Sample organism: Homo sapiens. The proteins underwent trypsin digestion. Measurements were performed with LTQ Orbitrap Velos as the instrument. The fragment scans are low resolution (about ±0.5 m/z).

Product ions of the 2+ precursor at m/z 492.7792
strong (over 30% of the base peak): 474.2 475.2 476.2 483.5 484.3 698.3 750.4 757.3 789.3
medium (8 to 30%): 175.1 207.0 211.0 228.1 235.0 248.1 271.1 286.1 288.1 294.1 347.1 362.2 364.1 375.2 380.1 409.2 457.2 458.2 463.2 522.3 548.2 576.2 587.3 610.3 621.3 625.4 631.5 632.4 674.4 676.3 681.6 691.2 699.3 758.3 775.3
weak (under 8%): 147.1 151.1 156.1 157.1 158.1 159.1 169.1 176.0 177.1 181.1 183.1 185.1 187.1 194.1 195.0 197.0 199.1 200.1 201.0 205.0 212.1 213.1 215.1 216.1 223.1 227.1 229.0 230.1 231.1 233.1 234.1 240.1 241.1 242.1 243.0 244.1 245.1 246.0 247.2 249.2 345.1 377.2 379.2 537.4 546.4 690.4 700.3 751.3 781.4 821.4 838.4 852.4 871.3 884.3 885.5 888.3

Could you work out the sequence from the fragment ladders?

Precursor (2+) at m/z 492.7792: neutral mass 983.544 Da.

The y ladder begins at 19.018 (water plus a proton) and is read from the C-terminus:
y ion 181.1: +162.1 = an unresolved gap
y ion 294.1: +113.0 = L/I
y ion 409.2: +115.1 = D
y ion 522.3: +113.1 = L/I
y ion 621.3: +99.0 = V
y ion 750.4: +129.1 = E
y ion 821.4: +71.0 = A
How far from the last y ion to MH+? 163.2 = Y

Take a proton (1.007) as the start and read the b series from the N-terminus:
b2 235.0: +234.0 = tentatively A + Y, or F + S, or H + P, or M(+15.99) + S, order unknown
b3 364.1: +129.1 = E
b4 463.2: +99.1 = V
b5 576.2: +113.0 = L/I
b6 691.2: +115.0 = D
Remaining mass between the last b ion and MH+ - H2O: 275.3 = tentatively C(+57.02) + D, or F + K/Q, or K/Q + M(+15.99), order unknown

Together the steps give YAEVLDL{162.1}, with each open stretch written as its mass. L stands for leucine or isoleucine, which have the same mass.

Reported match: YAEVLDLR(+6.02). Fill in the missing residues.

R(+6.02) accounts for the 162.1 gap (calc. 162.121).
Its calculated mass is 983.538 Da, and the precursor gives 983.544.

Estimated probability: 90%
Fragment ions:
181.1,y1
207.0,a2
235.0,b2
294.1,y2
364.1,b3
409.2,y3
463.2,b4
483.5,precursor-H2O^2
522.3,y4
548.2,a5
576.2,b5
621.3,y5
691.2,b6
750.4,y6
751.3,y6+i
821.4,y7